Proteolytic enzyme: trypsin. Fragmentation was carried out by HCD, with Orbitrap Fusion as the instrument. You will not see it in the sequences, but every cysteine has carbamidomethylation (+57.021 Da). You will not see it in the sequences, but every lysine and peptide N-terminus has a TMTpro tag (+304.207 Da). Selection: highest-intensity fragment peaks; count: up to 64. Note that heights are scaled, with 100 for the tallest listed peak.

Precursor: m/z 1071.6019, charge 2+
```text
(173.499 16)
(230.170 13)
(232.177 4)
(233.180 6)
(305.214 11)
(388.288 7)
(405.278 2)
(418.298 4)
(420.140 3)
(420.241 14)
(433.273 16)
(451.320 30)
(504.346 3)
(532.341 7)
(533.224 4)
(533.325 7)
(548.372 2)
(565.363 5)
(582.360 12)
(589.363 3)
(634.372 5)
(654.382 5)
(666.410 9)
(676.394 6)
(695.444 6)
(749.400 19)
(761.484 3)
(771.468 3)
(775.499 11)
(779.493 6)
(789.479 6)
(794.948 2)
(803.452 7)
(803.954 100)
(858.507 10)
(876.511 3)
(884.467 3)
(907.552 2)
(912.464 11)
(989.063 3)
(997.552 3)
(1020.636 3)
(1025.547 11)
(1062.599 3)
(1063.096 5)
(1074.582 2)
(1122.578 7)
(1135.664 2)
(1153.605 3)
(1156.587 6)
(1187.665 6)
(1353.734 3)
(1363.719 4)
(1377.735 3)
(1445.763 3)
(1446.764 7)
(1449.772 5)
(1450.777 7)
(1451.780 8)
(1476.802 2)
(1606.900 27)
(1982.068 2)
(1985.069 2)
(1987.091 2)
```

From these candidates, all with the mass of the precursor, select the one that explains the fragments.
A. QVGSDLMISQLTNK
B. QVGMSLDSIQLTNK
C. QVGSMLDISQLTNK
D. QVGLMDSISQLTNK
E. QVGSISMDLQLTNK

Answer: E

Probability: 90%
Peak labels: 451.320: y1 | 565.363: y2 | 666.410: y3 | 779.493: y4 | 907.552: y5 | 1020.636: y6 | 1135.664: y7 | 1353.734: y9 | 433.273: b1 | 532.341: b2 | 589.363: b3 | 676.394: b4 | 789.479: b5 | 876.511: b6 | 1122.578: b8 | 1363.719: b10 | 1476.802: b11 | 761.484: y4-H2O | 771.468: b5-H2O | 858.507: b6-H2O | 405.278: a1 | 504.346: a2 | 1062.599: precursor-H2O 2+ | 1063.096: precursor-NH3 2+ | 305.214: intact tag